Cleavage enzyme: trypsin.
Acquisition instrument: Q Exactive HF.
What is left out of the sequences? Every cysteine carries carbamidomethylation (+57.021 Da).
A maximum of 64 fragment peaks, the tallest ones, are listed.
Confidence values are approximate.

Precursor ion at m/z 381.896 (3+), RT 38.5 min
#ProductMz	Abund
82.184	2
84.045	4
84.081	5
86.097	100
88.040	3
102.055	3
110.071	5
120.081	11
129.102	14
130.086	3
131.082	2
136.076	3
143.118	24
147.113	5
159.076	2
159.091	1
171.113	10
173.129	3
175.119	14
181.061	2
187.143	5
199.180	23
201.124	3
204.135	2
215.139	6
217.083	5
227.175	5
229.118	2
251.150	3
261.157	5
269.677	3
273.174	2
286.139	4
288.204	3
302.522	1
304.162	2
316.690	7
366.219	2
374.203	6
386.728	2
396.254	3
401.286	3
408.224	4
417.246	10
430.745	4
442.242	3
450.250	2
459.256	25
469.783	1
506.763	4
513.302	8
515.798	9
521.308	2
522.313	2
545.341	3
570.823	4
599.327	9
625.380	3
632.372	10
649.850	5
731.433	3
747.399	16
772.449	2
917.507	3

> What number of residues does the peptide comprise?
Residue count: 10.

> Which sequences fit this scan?
ILGLDSKIER (99%)

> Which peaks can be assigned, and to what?
- 84.05: immonium E-H2O
- 84.08: immonium K-NH3
- 86.10: immonium L/I
- 88.04: immonium D
- 102.06: immonium E
- 143.12: int. LG-CO
- 171.11: int. LG
- 175.12: y1
- 199.18: a2
- 201.12: int. LD-CO
- 227.18: b2
- 229.12: int. LD
- 273.17: y4++
- 286.14: int. GLD
- 304.16: y2
- 316.69: y5++
- 374.20: y6++
- 417.25: y3
- 430.75: y7++
- 450.25: y8-H2O++
- 459.26: y8++
- 515.80: y9++
- 545.34: y4
- 632.37: y5
- 747.40: y6
- 917.51: y8

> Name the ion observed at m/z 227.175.
Ion: b2. m/z: 227.175. Corresponds to the first 2 residues (IL), charge 1+.

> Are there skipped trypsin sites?
1: after K7.